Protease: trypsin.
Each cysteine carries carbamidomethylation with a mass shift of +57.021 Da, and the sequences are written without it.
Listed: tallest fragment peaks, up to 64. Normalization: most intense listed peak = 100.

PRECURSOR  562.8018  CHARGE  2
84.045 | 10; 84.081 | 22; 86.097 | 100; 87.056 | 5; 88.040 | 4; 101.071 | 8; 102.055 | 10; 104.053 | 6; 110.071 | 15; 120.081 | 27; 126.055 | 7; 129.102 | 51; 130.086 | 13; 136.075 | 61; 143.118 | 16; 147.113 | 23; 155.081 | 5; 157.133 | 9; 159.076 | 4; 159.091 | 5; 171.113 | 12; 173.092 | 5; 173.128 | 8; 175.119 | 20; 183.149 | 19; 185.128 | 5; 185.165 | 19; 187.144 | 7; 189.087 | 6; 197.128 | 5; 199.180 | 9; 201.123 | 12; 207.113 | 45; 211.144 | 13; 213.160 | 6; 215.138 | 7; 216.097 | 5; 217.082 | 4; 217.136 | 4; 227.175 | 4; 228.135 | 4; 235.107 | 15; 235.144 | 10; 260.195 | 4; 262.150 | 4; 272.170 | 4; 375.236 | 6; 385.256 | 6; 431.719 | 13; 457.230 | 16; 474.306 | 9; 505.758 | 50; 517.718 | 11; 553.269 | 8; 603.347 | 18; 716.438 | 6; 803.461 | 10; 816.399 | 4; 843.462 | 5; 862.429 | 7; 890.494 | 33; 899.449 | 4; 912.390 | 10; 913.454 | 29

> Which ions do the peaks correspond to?
| m/z | ion |
|---|---|
| 175.119 | y1 +R |
| 262.150 | y2 +S |
| 375.236 | y3 +I |
| 474.306 | y4 +V |
| 603.347 | y5 +E |
| 716.438 | y6 +L |
| 803.461 | y7 +S |
| 890.494 | y8 +S |
| 235.107 | b2 +AY |
| 207.113 | a2 |
| 84.045 | Imm-E-H2O |
| 86.097 | Imm-L/I |
| 102.055 | Imm-E |
| 136.075 | Imm-Y |

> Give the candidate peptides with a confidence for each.
AYSSLEVISR
Certainty: confident
Close rivals: none close

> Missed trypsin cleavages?
Zero.

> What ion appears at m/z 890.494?
You are looking at y8 at m/z 890.494, which corresponds to the last 8 residues (SSLEVISR), charge 1+.

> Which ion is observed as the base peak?
At m/z 86.097: Imm-L/I, corresponding to the immonium ion of leucine or isoleucine.

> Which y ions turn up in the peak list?
y1, y2, y3, y4, y5, y6, y7 and y8.